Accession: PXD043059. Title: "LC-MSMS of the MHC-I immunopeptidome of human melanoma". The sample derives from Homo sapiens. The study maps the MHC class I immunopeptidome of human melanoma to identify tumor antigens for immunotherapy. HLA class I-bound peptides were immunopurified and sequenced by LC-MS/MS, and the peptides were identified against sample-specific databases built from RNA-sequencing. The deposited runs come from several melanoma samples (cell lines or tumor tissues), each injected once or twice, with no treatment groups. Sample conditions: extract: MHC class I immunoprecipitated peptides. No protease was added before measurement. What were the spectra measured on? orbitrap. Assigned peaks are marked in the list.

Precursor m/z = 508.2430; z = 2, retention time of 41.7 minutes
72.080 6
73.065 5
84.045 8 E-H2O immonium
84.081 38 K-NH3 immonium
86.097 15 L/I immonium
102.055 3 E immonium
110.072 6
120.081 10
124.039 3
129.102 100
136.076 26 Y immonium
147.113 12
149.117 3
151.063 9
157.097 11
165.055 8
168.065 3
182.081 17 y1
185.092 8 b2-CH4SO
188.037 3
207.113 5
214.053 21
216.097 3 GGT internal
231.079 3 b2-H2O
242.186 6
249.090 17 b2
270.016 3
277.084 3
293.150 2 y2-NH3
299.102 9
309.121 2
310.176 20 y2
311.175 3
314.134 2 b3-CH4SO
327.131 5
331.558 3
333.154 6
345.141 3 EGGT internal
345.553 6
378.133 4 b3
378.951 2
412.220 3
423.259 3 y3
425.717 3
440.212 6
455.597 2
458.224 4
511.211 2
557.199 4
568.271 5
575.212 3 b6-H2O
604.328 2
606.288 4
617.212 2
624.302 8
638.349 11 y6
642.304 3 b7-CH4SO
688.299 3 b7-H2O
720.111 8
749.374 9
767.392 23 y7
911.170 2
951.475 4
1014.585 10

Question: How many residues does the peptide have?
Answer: Peptide length = 9 residues.

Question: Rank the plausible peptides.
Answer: TM(ox)EGGTLKY
Conf.: secure, 99%
Runners-up: none found

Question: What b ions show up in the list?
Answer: b2 and b3.